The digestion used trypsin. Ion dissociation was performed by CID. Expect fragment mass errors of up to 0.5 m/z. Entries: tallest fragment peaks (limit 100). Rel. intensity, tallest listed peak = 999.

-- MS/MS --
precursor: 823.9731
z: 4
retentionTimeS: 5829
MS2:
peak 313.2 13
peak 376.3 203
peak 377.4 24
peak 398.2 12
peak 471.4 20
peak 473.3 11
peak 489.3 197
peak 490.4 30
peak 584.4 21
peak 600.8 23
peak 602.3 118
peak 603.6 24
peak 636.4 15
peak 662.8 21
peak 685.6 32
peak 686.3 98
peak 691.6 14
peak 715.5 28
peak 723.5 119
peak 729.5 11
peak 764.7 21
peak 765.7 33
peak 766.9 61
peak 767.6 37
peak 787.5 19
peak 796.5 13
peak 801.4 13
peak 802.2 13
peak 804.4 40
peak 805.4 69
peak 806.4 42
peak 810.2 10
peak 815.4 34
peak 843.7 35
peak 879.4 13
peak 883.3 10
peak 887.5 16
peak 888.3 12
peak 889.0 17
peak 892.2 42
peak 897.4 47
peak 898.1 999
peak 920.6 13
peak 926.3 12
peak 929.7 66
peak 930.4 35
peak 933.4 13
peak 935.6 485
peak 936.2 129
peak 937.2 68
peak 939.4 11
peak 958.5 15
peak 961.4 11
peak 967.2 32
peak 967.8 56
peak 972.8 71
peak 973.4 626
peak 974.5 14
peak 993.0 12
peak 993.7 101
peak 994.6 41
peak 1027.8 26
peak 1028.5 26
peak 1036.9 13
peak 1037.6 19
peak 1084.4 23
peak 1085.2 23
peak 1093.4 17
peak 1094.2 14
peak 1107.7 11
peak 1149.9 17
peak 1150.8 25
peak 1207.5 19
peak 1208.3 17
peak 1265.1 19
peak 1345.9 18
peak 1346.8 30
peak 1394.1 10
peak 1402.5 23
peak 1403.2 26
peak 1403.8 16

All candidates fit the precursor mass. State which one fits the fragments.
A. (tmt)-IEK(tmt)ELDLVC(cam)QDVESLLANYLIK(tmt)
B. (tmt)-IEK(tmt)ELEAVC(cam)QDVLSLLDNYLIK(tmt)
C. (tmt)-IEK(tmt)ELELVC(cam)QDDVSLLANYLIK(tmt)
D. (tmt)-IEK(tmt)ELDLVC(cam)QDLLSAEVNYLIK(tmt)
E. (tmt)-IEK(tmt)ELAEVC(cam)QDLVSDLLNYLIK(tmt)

(tmt)-IEK(tmt)ELEAVC(cam)QDVLSLLDNYLIK(tmt), labeled B.

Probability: 99%
Identified fragments:
mz,ion
376.3,y1
489.3,y2
602.3,y3
686.3,b8²⁺
993.7,b13²⁺
471.4,y2-H2O
584.4,y3-H2O
377.4,y1 isotope
490.4,y2 isotope